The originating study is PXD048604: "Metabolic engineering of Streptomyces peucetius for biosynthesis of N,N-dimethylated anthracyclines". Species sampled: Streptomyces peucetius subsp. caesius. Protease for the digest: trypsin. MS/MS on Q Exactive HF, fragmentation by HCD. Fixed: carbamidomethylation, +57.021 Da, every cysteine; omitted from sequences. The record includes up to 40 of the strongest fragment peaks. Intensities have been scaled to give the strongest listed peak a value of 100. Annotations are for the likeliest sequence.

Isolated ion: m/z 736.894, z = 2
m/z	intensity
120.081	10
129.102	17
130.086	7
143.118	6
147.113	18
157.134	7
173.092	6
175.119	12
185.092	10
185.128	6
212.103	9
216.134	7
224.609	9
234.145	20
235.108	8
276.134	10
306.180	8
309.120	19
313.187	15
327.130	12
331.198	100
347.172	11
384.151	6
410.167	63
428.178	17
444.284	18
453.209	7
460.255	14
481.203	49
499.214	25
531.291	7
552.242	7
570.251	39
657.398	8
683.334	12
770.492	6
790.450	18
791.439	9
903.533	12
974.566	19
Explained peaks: 147.113 (y1); 234.145 (y2); 331.198 (y3); 444.284 (y4); 790.450 (y7); 903.533 (y8); 974.566 (y9); 327.130 (b3); 428.178 (b4); 499.214 (b5); 570.251 (b6); 683.334 (b7); 129.102 (y1-H2O); 130.086 (y1-NH3); 216.134 (y2-H2O); 313.187 (y3-H2O); 309.120 (b3-H2O); 410.167 (b4-H2O); 481.203 (b5-H2O); 552.242 (b6-H2O); 157.134 (internal-AL-CO); 173.092 (internal-TA); 185.092 (internal-PS); 185.128 (internal-AL); 276.134 (internal-FQ); 347.172 (internal-FQA); 460.255 (internal-ALFQ); 120.081 (imm. F)
Peptide call: (-17.03)-QSQTAALFQALPSK
Certainty: 99%
Elemental formula: C66H105N17O21
Explained intensity: 86%
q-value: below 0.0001
Protein: Large ribosomal subunit protein uL10 (rplJ, A0ABY6I9W9)
Position in protein: 144-157